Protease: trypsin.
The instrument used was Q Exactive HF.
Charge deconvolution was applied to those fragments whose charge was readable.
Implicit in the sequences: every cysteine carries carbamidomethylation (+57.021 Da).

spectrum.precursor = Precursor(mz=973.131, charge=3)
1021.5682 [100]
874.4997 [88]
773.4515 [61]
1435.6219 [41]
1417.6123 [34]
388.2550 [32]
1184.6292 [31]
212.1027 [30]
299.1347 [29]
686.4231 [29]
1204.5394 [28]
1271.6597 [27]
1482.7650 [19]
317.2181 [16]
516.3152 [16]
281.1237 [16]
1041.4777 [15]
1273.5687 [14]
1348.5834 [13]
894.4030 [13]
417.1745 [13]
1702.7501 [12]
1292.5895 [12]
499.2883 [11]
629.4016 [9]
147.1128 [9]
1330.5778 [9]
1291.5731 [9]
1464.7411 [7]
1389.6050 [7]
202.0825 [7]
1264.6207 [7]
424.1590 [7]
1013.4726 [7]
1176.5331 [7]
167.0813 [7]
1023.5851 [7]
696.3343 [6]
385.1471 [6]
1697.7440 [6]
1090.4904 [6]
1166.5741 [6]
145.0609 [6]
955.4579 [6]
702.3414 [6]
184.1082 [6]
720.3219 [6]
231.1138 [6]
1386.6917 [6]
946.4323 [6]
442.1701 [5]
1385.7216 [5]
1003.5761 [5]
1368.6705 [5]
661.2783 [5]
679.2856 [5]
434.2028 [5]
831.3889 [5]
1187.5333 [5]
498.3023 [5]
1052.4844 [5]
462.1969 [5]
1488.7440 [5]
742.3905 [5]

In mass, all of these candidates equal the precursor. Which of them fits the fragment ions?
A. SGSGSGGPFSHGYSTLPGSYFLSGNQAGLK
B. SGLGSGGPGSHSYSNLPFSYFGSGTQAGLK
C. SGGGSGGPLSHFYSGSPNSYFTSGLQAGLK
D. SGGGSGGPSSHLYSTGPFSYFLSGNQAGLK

C; SGGGSGGPLSHFYSGSPNSYFTSGLQAGLK. The b and y ions that match come to 5 for A, 7 for B, 21 for C and 7 for D.

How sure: 0.99
Peaks accounted for: y1 147.1128; y3 317.2181; y4 388.2550; y5 516.3152; y6 629.4016; y7 686.4231; y8 773.4515; y9 874.4997; y10 1021.5682; y11 1184.6292; y12 1271.6597; y13 1385.7216; y14 1482.7650; b2 145.0609; b3 202.0825; b11 894.4030; b12 1041.4777; b13 1204.5394; b14 1291.5731; b15 1348.5834; b16 1435.6219; y5-NH3 499.2883; y13-NH3 1368.6705; y14-H2O 1464.7411; b6-H2O 385.1471; b7-H2O 442.1701; b14-H2O 1273.5687; b15-H2O 1330.5778; b16-H2O 1417.6123; int. PN-CO 184.1082; int. PN 212.1027; int. SPN-H2O 281.1237; int. SPN 299.1347; int. PNSY 462.1969